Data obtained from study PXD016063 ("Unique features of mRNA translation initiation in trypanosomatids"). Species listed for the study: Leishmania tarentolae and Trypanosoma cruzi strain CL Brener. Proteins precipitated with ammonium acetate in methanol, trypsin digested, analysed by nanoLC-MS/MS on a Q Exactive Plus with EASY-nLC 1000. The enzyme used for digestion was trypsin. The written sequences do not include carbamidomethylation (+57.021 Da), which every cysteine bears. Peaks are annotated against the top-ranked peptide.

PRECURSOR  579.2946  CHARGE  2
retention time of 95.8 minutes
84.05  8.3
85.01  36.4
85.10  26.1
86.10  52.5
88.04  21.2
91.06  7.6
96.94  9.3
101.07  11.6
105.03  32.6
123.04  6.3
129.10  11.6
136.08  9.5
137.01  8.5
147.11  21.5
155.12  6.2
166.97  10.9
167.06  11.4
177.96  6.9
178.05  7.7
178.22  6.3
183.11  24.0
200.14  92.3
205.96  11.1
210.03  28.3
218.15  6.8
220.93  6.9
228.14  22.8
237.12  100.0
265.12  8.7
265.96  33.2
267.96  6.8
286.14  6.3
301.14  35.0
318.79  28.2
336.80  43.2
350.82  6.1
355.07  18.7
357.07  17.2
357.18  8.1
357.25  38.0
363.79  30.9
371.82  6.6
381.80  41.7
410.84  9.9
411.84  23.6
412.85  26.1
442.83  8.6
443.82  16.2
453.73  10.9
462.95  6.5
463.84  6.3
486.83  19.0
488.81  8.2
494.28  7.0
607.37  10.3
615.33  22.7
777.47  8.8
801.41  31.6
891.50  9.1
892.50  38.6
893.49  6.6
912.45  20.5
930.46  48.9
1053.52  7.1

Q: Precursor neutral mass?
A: 1156.575 Da = 2 × (m/z − 1.00728).

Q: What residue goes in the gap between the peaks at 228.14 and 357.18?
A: The spacing comes out at 129.04. That corresponds to glutamate (E), residue mass 129.04.

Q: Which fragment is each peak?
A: 147.11 is y1 +K; 357.25 is y3 +PI; 615.33 is y5 +EE; 801.41 is y6 +W; 930.46 is y7 +E; 228.14 is b2 +NL; 357.18 is b3 +E; 129.10 is y1-18; 912.45 is y7-18; 200.14 is a2; 84.05 is imm. E-18; 86.10 is imm. L/I

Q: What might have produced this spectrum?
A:
- NLEWEEPIK - near certain, 99%

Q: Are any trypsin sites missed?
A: None were missed.